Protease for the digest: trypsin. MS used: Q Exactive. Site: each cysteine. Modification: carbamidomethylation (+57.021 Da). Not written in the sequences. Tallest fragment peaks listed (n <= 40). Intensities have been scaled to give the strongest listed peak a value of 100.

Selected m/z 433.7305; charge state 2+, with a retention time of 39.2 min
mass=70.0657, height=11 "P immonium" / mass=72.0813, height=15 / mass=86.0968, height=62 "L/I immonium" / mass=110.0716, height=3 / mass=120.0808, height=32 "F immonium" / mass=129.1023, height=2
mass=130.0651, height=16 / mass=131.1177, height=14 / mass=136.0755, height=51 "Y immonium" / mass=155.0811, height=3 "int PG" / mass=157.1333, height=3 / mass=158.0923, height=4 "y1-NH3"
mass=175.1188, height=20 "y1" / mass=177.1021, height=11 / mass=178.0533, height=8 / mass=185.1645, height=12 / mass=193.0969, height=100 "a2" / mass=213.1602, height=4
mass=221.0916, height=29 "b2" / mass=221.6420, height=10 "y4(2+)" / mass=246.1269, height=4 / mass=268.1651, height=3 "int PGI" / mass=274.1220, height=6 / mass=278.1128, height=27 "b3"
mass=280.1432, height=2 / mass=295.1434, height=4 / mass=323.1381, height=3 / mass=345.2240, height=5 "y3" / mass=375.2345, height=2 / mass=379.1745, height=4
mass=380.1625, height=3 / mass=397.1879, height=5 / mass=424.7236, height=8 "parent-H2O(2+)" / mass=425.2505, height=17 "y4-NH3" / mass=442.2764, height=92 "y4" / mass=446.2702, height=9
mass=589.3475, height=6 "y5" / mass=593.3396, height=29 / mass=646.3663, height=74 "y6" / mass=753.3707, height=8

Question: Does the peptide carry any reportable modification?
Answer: Negative.

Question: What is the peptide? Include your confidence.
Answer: GYGFPGIR
Conf.: 99%